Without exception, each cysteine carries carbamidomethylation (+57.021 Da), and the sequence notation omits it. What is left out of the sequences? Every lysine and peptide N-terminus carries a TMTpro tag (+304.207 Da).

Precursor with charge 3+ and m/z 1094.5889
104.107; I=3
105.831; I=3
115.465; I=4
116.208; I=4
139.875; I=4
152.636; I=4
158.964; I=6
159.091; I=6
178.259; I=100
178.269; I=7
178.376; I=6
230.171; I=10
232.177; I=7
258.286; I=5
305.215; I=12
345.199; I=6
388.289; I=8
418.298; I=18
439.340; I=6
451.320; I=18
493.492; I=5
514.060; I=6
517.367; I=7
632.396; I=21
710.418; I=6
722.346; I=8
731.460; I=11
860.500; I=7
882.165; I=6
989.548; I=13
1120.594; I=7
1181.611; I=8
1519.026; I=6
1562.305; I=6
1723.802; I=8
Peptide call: LVDVEEMNYLASKGEGEVCVK - secure, 99%
Formula: C125[13C]21H240N28[15N]6O45S2
Error: -1.7 ppm
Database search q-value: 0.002
Source protein: Long-chain-fatty-acid--CoA ligase 1 (Acsl1, P41216)
Observed mass: 3280.745 Da
Residues whose order the peaks leave open: N8-K13, G14-V18, C19-V20
Peak assignments:
451.320	y1 +K
710.418	y3 +CV
1181.611	y8
418.298	b1 +L
517.367	b2 +V
632.396	b3 +D
731.460	b4 +V
860.500	b5 +E
989.548	b6 +E
1120.594	b7 +M
305.215	intact tag

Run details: The sample comes from Mus musculus. Sample details: material: heart. Enzyme: trypsin. For these measurements the instrument was Orbitrap Fusion Lumos and fragmentation was done by HCD.